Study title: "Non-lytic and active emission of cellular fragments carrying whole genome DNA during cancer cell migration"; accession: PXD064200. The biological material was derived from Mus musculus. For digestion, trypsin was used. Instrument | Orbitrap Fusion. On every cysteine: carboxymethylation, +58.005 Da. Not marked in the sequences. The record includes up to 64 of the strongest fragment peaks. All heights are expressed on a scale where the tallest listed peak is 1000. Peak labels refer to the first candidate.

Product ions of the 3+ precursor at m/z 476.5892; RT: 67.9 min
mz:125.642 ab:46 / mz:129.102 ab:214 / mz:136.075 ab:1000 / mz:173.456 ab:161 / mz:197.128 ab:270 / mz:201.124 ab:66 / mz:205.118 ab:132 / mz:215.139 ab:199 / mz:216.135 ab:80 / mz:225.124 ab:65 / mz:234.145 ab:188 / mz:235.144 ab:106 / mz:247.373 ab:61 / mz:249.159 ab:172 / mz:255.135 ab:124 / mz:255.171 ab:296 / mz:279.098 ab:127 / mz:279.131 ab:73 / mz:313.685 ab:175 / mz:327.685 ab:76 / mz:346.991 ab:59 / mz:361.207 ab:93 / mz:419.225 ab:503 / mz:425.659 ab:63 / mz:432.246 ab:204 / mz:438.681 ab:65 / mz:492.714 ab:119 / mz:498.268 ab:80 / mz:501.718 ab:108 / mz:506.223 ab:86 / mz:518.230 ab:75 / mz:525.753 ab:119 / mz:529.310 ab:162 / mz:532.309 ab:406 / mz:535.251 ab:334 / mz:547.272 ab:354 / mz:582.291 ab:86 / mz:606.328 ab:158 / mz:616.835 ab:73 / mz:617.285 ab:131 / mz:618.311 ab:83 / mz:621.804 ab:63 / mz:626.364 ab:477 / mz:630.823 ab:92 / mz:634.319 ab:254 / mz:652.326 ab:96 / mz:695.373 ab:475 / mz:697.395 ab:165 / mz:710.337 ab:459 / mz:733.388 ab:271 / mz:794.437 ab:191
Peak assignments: 234.145 = y2 +SK; 419.225 = y4 +GQ; 532.309 = y5 +L; 695.373 = y6 +Y; 794.437 = y7 +V; 535.251 = b4; 634.319 = b5 +V; 733.388 = b6 +V; 129.102 = y1-H2O; 216.135 = y2-H2O; 606.328 = a5; 506.223 = int(ENYV); 136.075 = Imm-Y
Candidate: KENYVVYLGQSK
How sure: almost certain
Could also be: none in contention
PTMs: none
Formula: C65H102N16O20
Mass error: +0.1 ppm
Explained intensity: 44%
Bond coverage: 6 of 11
Protein match: Urokinase-type plasminogen activator (Plau, P06869)